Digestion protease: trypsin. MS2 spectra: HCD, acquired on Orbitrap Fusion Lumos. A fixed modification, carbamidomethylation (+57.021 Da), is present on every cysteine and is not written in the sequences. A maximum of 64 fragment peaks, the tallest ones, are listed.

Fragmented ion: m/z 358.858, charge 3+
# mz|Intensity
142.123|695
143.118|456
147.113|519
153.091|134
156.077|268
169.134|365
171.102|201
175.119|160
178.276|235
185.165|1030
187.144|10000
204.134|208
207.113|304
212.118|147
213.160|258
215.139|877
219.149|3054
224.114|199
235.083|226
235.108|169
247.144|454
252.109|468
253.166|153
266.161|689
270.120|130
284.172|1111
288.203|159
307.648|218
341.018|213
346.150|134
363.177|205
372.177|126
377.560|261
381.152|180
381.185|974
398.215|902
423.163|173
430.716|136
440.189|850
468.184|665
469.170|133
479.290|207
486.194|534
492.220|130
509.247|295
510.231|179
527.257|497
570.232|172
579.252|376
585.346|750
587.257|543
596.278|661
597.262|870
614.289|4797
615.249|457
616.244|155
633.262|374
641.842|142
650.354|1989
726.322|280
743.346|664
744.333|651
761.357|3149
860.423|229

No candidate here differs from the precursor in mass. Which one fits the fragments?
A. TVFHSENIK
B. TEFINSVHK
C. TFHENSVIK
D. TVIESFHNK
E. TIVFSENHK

Candidate E. Per candidate, the matched b and y ions number 1 for A, 2 for B, 1 for C, 4 for D and 11 for E.

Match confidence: near certain
Peaks accounted for: y1+ (147.113); int. IV-CO (185.165); a2+ (187.144); int. FS-CO (207.113); int. IV (213.160); b2+ (215.139); int. VF-CO (219.149); int. NH-CO (224.114); int. FS (235.108); int. VF (247.144); int. NH (252.109); y2-H2O+ (266.161); y2+ (284.172); y5++ (307.648); y6-H2O++ (372.177); int. ENH (381.152); y6++ (381.185); y3+ (398.215); y7++ (430.716); int. SENH (468.184); y4-H2O+ (509.247); y4-NH3+ (510.231); y4+ (527.257); y5-H2O+ (596.278); y5-NH3+ (597.262); y5+ (614.289); y6-H2O+ (743.346); y6-NH3+ (744.333); y6+ (761.357); y7+ (860.423)